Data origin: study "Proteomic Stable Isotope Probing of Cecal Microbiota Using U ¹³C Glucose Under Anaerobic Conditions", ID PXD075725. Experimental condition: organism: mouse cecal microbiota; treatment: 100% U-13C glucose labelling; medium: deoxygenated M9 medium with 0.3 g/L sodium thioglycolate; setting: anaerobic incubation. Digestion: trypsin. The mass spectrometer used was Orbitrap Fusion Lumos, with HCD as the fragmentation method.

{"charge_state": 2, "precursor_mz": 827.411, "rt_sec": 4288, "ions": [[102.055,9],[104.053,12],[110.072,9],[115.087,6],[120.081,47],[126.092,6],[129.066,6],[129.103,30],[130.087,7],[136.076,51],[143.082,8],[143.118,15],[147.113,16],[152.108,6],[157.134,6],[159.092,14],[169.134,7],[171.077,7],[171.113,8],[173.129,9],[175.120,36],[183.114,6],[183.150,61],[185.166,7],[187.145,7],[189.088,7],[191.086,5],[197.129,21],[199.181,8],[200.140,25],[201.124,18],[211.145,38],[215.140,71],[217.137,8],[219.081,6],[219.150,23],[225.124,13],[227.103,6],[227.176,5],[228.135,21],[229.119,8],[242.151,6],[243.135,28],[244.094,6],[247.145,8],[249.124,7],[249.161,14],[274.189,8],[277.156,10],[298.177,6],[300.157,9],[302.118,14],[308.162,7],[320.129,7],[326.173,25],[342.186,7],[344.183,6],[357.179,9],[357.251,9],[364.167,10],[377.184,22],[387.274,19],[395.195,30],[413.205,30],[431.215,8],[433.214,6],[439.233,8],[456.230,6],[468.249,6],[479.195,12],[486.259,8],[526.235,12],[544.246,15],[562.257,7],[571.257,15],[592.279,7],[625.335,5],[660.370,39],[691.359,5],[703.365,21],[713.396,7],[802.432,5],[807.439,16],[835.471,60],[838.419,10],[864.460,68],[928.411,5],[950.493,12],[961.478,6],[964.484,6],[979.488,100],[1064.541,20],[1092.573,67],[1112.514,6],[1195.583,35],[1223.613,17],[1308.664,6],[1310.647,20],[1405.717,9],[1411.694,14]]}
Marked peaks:
mz,ion
102.055,a1
104.053,imm M
120.081,imm F
171.077,int. TS-H2O
175.120,y1
189.088,int. TS
191.086,int. SM-CO
201.124,int. ID-CO
215.140,a2
219.081,int. SM
225.124,b2-H2O
229.119,int. ID
243.135,b2
274.189,y2
302.118,int. TSM-H2O
320.129,int. TSM
326.173,b3-H2O
344.183,b3
387.274,y3
413.205,b4-H2O
431.215,b4
433.214,int. ITSM
544.246,b5-H2O
562.257,b5
660.370,y6
807.439,y7
864.460,y8
961.478,y9-H2O
979.488,y9
1092.573,y10
1223.613,y11
1310.647,y12
1411.694,y13
Peptide: EITSMIDGFGTDIVR
Confidence: almost certain
Elemental formula: C71H116N18O25S; Matched intensity: 46%; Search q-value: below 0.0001